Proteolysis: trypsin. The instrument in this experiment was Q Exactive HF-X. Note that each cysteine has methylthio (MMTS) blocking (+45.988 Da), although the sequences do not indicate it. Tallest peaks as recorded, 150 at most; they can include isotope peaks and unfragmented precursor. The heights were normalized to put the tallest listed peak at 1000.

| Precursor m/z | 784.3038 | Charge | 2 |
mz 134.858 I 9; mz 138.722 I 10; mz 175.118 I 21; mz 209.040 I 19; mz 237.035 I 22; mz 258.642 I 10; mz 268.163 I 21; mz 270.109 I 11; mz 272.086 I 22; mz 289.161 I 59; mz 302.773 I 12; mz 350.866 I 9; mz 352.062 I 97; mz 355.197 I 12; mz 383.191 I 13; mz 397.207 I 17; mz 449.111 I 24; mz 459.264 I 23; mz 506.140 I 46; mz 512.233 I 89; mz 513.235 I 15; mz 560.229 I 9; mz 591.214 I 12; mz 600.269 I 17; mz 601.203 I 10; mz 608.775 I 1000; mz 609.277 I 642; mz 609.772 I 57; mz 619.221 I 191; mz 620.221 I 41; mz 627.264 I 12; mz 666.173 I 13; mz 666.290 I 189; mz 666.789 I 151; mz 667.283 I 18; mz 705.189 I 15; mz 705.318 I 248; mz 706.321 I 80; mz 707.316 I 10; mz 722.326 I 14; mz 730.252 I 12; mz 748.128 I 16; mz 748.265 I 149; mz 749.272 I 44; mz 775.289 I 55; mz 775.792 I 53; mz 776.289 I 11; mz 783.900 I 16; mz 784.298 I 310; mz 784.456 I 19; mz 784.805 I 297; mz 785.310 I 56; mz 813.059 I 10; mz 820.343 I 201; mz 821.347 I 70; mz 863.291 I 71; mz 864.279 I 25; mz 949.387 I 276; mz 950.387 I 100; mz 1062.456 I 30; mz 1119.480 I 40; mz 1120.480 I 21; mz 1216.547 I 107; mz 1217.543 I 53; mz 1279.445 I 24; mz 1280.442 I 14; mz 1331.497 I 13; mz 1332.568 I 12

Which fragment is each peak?
y1 +R 175.118 | y2 +N 289.161 | y4 +GL 459.264 | y6 +PC 705.318 | y7 +D 820.343 | y8 +E 949.387 | y9 +L 1062.456 | y10 +G 1119.480 | y11 +P 1216.547 | y11(2+) 608.775 | y12(2+) +D 666.290 | b2 +SC 237.035 | b3 +D 352.062 | b4 +P 449.111 | b5 +G 506.140 | b6 +L 619.221 | b7 +E 748.265 | b8 +D 863.291 | b12 1279.445 | y11-17(2+) 600.269 | b6-18 601.203 | b7-18 730.252 | a2 209.040 | prec-18(2+) 775.289 | prec(2+) 784.298 | PGL internal 268.163 | DPG internal 270.109 | DPGL internal 383.191 | PGLE internal 397.207 | PGLED internal 512.233 | PGLED internal isotope 513.235 | y11(2+) isotope 609.277 | b6 isotope 620.221 | y12(2+) isotope 666.789 | y6 isotope 706.321 | b7 isotope 749.272 | prec-18(2+) isotope 775.792 | prec-18(2+) 2nd isotope 776.289 | prec(2+) isotope 784.805 | prec(2+) 2nd isotope 785.310 | y7 isotope 821.347 | y8 isotope 950.387 | y10 isotope 1120.480 | y11 isotope 1217.543 | b12 isotope 1280.442

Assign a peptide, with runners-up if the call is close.
SCDPGLEDPCGLNR, 99%

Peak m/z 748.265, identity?
It is b7 at m/z 748.265: the first 7 residues (SCDPGLE), charge 1+.

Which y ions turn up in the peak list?
y1, y2, y4, y6, y7, y8, y9, y10, y11 and y12.

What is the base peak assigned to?
The ion y11(2+) gives the peak at m/z 608.775; it corresponds to the last 11 residues (PGLEDPCGLNR), charge 2+.